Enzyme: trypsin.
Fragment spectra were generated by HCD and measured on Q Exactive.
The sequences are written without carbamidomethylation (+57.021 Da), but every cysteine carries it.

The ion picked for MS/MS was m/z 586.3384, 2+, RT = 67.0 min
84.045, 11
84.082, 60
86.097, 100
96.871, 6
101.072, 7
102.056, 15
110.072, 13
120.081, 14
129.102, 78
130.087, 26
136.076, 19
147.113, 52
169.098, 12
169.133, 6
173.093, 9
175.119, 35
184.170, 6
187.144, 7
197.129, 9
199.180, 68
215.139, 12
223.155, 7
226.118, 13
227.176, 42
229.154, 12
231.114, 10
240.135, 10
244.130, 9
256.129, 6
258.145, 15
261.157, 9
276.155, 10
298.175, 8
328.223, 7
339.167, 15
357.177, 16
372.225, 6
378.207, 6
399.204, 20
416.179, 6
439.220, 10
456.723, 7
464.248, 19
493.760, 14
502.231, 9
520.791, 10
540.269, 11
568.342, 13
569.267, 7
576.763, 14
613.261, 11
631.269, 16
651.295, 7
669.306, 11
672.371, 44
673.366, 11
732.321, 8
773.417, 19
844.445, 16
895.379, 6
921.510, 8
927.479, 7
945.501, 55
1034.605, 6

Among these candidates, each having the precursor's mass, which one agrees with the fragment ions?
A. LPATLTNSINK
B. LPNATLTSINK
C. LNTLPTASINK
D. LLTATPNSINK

D, namely LLTATPNSINK. Matched b and y fragment ions: 2 for A, 2 for B, 2 for C and 7 for D.

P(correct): 0.99
Interpreted peaks:
y1: 147.113
y2: 261.157
y6: 672.371
y7: 773.417
y9: 945.501
b2: 227.176
b3: 328.223
y1-H2O: 129.102
y1-NH3: 130.087
y2-NH3: 244.130
y7-H2O^2: 378.207
y9-H2O^2: 464.248
y10-H2O^2: 520.791
a2: 199.180
internal-TA: 173.093
internal-LT-CO: 187.144
internal-LT-H2O: 197.129
internal-LT: 215.139
immonium K-NH3: 84.082
immonium L/I: 86.097